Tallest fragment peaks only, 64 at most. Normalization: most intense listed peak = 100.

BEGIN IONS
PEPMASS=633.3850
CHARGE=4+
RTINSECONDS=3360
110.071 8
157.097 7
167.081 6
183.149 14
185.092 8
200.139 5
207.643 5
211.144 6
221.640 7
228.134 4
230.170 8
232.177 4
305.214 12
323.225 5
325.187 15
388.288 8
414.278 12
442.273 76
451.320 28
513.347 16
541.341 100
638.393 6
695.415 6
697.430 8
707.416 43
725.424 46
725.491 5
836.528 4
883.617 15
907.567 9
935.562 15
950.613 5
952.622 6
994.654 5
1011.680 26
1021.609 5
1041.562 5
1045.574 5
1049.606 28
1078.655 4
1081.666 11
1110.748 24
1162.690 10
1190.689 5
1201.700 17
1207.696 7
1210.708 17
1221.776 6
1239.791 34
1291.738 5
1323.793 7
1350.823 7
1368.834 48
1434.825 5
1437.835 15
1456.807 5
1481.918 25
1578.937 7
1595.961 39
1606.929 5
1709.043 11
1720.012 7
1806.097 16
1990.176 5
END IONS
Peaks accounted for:
| m/z | ion |
|---|---|
| 451.320 | y1 +K(tmtpro) |
| 883.617 | y2 +K(tmtpro) |
| 1011.680 | y3 +Q |
| 1110.748 | y4 +V |
| 1239.791 | y5 +E |
| 1368.834 | y6 +E |
| 1481.918 | y7 +L |
| 1595.961 | y8 +N |
| 1709.043 | y9 +L |
| 1806.097 | y10 +P |
| 1990.176 | y12 +PS |
| 442.273 | b1 +(tmtpro)-H |
| 221.640 | b1++ |
| 541.341 | b2 +V |
| 638.393 | b3 +P |
| 725.424 | b4 +S |
| 935.562 | b6 +PL |
| 1049.606 | b7 +N |
| 1162.690 | b8 +L |
| 1291.738 | b9 +E |
| 994.654 | y3-NH3 |
| 1221.776 | y5-H2O |
| 1350.823 | y6-H2O |
| 1578.937 | y8-NH3 |
| 707.416 | b4-H2O |
| 414.278 | a1 |
| 513.347 | a2 |
| 697.430 | a4 |
| 907.567 | a6 |
| 1021.609 | a7 |
| 157.097 | int(PS-CO) |
| 167.081 | int(PS-H2O) |
| 183.149 | int(PL-CO) |
| 185.092 | int(PS) |
| 200.139 | int(LN-CO) |
| 211.144 | int(PL) |
| 228.134 | int(LN) |
| 325.187 | int(PLN) |
| 110.071 | imm H |
| 305.214 | cleaved tag |
Ranked matches:
  (tmtpro)-HVPSPLNLEEVQK(tmtpro)K(tmtpro) [secure]
Modifications: a TMTpro tag on the N-terminus, a TMTpro tag on K13 and a TMTpro tag on K14 | Theoretical neutral mass: 2529.5100 Da | Bonds covered: 13 of 13 | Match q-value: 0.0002 | Observed mass: 2529.511 Da

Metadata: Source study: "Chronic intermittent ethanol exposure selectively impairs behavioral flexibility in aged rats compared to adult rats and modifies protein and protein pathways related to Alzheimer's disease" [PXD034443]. Sampled organism(s): Rattus norvegicus. Recorded for this sample: material: hippocampus; time: aged (70 weeks old at start); tmt mix: ethanol gavage and water gavage rats; fraction: 10. The digesting enzyme was trypsin. Source instrument: Q Exactive HF.